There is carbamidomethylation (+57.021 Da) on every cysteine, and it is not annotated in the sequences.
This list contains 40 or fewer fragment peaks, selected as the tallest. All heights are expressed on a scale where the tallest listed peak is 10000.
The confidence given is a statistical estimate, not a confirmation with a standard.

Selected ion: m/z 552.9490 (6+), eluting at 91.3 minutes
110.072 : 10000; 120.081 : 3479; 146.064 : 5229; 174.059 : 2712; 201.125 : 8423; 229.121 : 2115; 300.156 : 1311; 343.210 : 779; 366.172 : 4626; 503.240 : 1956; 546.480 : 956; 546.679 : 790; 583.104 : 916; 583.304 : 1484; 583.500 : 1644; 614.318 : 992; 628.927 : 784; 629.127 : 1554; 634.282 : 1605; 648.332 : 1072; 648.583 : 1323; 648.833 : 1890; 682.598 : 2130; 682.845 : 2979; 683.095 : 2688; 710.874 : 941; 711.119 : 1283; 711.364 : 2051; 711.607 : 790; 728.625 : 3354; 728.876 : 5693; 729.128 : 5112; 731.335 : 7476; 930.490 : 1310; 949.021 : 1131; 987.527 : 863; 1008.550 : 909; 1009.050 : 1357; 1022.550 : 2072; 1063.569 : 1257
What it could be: {"(ac)-MDIAIHHPWLRRPMGFPSLFHPMCPAR": 0.60, "something else": 0.40}
Fragment matches: y(3) +PAR 343.210, y(4) +C 503.240, y(5) +M 634.282, y(6) +P 731.335, y(6)^2 366.172, b(1) +(ac)-M 174.059, a(1) 146.064, int DIA 300.156, immonium H 110.072, immonium F 120.081

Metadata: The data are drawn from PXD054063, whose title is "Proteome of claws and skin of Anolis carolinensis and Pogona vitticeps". Species in the dataset: Anolis carolinensis and Pogona vitticeps. Experimental condition: material: back skin. Enzyme: trypsin. MS2 spectra: HCD, acquired on Orbitrap Exploris 480.